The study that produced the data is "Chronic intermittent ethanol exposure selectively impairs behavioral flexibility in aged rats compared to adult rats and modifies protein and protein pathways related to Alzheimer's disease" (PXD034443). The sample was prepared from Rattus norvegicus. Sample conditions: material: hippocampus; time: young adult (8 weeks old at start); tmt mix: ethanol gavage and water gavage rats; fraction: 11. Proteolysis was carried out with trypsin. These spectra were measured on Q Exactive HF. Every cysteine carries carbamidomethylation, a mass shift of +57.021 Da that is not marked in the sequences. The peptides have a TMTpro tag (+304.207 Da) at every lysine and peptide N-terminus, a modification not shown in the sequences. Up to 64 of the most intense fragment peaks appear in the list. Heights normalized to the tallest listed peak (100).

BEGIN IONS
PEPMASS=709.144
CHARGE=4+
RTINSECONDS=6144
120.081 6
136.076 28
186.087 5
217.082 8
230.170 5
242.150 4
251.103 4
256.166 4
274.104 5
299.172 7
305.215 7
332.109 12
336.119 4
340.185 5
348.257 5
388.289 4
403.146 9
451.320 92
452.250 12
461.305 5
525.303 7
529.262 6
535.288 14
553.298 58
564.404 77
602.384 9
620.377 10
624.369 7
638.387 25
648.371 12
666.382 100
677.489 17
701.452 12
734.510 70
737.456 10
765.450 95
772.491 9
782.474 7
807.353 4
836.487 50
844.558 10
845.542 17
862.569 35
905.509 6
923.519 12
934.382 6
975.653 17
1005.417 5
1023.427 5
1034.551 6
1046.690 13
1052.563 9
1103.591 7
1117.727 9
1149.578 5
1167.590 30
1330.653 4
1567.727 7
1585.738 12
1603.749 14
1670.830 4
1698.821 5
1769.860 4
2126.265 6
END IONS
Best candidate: M[Oxidation]TLVASEDYGDTLAAIQGLLK (99%)
PTMs: oxidation on M1
Explained intensity: 90%
Precursor neutral mass: 2832.547 Da
Ion assignments: imm(Y) at 136.076, int. QG at 186.087, int. SE at 217.082, int. IQ at 242.150, int. LAA at 256.166, int. GDT at 274.104, int. IQG at 299.172, intact tag at 305.215, int. SED at 332.109, int. DYG at 336.119, int. ASED at 403.146, y1 at 451.320, b1 at 452.250, a2 at 525.303, b2-18 at 535.288, b2 at 553.298, y2 at 564.404, b3-64 at 602.384, a3 at 638.387, b3-18 at 648.371, b3 at 666.382, y3 at 677.489, b4-64 at 701.452, y4 at 734.510, a4 at 737.456, b4 at 765.450, b5-64 at 772.491, b5 at 836.487, y5-17 at 845.542, y5 at 862.569, b6-18 at 905.509, b6 at 923.519, y6 at 975.653, b7-18 at 1034.551, y7 at 1046.690, b7 at 1052.563, b8-64 at 1103.591, y8 at 1117.727, b8-18 at 1149.578, b8 at 1167.590, b9 at 1330.653, b12-18 at 1585.738, b12 at 1603.749, b13-18 at 1698.821, b14-18 at 1769.860